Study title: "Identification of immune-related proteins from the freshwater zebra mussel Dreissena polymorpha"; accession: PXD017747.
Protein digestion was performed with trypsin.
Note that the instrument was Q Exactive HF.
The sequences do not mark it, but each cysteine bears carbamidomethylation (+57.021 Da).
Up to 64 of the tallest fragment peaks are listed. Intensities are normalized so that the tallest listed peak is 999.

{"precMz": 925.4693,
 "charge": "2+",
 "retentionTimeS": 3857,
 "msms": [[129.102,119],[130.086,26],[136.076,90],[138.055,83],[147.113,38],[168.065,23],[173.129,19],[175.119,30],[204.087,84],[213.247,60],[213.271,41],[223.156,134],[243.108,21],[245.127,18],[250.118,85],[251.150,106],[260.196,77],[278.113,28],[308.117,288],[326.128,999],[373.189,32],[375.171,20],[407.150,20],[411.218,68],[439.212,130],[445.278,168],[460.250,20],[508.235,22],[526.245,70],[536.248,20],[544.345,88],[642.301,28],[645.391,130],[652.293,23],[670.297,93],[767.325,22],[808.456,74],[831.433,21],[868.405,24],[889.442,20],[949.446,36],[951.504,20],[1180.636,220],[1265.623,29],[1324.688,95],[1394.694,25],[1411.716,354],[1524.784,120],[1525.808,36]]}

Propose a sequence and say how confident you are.
GMHISGSPFQYTVGQLK
Est. probability: 0.99
Competing matches: none

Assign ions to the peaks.
129.102 = y1-H2O, 130.086 = y1-NH3, 136.076 = immonium Y, 147.113 = y1, 223.156 = int. HI-CO, 245.127 = int. PF, 251.150 = int. HI, 260.196 = y2, 308.117 = b3-H2O, 326.128 = b3, 373.189 = int. PFQ, 375.171 = b8-H2O^2, 411.218 = a4, 439.212 = b4, 445.278 = y4, 460.250 = y8-NH3^2, 508.235 = b5-H2O, 526.245 = b5, 536.248 = int. PFQY, 544.345 = y5, 642.301 = a7, 645.391 = y6, 652.293 = b7-H2O, 670.297 = b7, 808.456 = y7, 831.433 = y15^2, 1180.636 = y10, 1324.688 = y12, 1394.694 = y13-NH3, 1411.716 = y13

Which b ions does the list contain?
b3, b4, b5 and b7.

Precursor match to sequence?
Calculated m/z 925.4669 implies an error of +2.6 ppm.

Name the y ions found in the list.
y1, y2, y4, y5, y6, y7, y10, y12, y13 and y15.